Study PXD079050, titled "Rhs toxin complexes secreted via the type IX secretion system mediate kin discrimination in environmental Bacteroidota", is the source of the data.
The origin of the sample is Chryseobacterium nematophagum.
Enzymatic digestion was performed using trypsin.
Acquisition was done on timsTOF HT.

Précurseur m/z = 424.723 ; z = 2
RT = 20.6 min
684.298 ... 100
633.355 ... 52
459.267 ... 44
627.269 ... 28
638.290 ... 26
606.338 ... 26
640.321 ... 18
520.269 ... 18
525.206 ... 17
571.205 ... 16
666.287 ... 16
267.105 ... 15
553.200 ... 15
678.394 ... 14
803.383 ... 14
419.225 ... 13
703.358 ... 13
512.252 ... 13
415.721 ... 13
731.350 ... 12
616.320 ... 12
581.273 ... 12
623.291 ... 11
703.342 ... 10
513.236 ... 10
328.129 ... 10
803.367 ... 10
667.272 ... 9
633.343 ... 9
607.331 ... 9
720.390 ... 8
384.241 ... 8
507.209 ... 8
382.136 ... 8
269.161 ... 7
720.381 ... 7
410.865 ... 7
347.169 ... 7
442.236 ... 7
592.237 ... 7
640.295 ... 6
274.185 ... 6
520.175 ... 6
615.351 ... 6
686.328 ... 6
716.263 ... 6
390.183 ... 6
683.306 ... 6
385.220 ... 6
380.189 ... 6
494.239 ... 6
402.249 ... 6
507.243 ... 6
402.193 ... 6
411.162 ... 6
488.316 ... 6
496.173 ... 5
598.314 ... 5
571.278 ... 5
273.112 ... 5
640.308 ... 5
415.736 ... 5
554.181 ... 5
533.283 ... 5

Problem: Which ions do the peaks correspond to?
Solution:
y2 +VR 274.185
y3 +Q 402.249
y4 +G 459.267
y5 +F 606.338
y6 +N 720.381
b3 +QNF 390.183
y3-NH3 385.220
y4-NH3 442.236
y6-NH3 703.358
p-H2O 2+ 415.721

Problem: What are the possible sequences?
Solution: QNFGQVR - confident, 99%

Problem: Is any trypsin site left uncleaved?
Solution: None were missed.

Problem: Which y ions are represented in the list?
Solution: y2, y3, y4, y5 and y6.